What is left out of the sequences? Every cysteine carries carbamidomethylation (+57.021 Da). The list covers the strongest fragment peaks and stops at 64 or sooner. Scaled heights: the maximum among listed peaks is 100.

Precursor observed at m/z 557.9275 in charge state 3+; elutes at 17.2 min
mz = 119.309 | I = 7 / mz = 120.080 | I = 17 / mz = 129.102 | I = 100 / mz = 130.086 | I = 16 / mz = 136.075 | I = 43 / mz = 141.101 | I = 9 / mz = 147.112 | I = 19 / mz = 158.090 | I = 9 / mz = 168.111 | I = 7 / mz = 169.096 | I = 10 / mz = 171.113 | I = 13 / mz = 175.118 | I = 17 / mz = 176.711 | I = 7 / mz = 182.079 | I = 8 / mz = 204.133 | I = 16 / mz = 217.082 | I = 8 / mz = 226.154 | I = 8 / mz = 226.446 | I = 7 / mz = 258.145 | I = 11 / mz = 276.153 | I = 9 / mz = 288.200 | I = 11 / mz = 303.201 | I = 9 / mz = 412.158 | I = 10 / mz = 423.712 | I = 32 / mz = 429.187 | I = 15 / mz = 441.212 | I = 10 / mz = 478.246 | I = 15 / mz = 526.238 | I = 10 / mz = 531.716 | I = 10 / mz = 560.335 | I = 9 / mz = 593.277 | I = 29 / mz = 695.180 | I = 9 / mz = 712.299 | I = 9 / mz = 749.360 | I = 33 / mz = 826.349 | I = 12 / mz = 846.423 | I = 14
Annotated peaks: 147.112 y1, 276.153 y2, 478.246 y4, 593.277 y5, 749.360 y7, 846.423 y8, 423.712 y8++, 429.187 b3, 526.238 b4, 712.299 b6, 826.349 b7, 129.102 y1-H2O, 130.086 y1-NH3, 258.145 y2-H2O, 412.158 b3-NH3, 217.082 DT internal, 136.075 imm. Y
Best hit: QYHPDANPGVDTTEK, 0.99
Modifications: none | Elemental formula: C71H106N20O27 | Calculated mass: 1670.7536 Da | Share of listed intensity explained: 66% | Backbone bonds with an ion: 9 of 14 | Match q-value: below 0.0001 | Species: Phaeodactylum tricornutum

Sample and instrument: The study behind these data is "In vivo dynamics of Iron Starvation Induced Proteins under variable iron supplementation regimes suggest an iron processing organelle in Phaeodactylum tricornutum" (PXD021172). The sample was sourced from Phaeodactylum tricornutum. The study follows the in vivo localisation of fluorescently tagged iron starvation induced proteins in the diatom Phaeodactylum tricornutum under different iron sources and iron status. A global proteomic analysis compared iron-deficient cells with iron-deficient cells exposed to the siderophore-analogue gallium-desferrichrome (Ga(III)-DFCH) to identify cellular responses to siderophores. The sample was digested using trypsin. Tandem mass spectra were obtained on Q Exactive Plus.